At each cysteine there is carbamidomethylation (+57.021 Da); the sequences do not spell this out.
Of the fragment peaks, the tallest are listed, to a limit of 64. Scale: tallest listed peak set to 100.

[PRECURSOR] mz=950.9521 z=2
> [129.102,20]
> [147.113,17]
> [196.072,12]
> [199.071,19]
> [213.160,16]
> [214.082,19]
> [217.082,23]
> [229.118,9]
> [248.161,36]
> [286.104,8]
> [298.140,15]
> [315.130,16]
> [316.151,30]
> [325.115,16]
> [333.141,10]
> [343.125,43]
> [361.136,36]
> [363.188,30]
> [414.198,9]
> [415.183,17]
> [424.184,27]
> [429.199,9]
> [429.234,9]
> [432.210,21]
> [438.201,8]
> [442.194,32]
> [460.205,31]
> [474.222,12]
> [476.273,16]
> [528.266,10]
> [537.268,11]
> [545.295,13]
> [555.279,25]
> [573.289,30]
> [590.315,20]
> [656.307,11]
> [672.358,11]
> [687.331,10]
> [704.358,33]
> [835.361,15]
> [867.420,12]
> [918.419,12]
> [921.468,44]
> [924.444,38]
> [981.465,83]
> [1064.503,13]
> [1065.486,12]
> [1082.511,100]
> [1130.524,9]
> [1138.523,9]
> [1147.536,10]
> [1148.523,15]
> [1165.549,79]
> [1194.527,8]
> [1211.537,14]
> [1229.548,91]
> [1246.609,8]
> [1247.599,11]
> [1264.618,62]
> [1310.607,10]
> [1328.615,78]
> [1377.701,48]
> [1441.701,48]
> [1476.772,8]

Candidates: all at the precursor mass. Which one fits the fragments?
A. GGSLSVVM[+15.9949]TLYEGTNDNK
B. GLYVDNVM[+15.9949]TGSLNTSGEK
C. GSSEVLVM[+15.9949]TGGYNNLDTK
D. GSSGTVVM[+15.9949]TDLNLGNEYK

Candidate C, GSSEVLVM[+15.9949]TGGYNNLDTK. b and y ions with a match: 2 for A, 1 for B, 17 for C and 3 for D.

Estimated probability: 99%
Assigned peaks:
y1-H2O 129.102
y1 147.113
int. SE-H2O 199.071
int. VL 213.160
b3-H2O 214.082
int. SE 217.082
int. EV 229.118
y2 248.161
int. SEV-H2O 298.140
int. SEV 316.151
a4 333.141
b4-H2O 343.125
b4 361.136
y3 363.188
int. SEVL 429.234
a5 432.210
b5-H2O 442.194
b5 460.205
y4 476.273
a6 545.295
b6-H2O 555.279
b6 573.289
y5 590.315
b7 672.358
y6-NH3 687.331
y6 704.358
y7 867.420
y8 924.444
y9 981.465
y10-H2O 1064.503
y10-NH3 1065.486
y10 1082.511
y11-CH4SO 1165.549
y11-H2O 1211.537
y11 1229.548
b13-CH4SO 1247.599
y12-CH4SO 1264.618
y12-H2O 1310.607
y12 1328.615
y13-CH4SO 1377.701
y13 1441.701
y14-CH4SO 1476.772